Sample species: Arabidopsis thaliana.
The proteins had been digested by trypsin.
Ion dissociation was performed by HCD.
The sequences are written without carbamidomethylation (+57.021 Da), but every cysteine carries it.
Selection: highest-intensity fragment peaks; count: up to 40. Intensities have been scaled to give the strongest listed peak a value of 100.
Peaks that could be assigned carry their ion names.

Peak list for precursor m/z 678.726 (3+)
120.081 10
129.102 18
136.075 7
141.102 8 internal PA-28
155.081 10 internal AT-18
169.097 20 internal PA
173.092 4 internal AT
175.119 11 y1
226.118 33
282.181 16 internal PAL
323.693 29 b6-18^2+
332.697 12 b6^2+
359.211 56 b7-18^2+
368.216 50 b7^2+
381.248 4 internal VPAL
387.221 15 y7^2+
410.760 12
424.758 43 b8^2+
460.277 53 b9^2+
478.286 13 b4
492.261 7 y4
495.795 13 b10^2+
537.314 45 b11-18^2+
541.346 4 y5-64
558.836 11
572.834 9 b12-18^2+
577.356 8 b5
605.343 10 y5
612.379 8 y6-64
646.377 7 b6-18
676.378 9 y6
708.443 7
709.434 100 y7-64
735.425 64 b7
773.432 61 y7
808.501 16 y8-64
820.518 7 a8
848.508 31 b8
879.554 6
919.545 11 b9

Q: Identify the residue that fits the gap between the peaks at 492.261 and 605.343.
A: The two peaks differ by 113.082; this matches leucine or isoleucine (L/I), residue mass 113.084.

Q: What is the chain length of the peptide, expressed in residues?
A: 20 amino acid residues.

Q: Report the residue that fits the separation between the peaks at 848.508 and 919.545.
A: It works out to 71.037, which fits alanine (A) (residue mass 71.037).

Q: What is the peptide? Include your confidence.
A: RHAIVSAIAATAVPALVM(ox)AR
Confidence in the match: 99%

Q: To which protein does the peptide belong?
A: Large ribosomal subunit protein uL4y (RPL4D, P49691), residues 127 to 146 (other genes whose proteins hold it: 7).

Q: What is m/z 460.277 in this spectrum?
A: The ion b9^2+ accounts for m/z 460.277: the first 9 residues (RHAIVSAIA), charge 2+.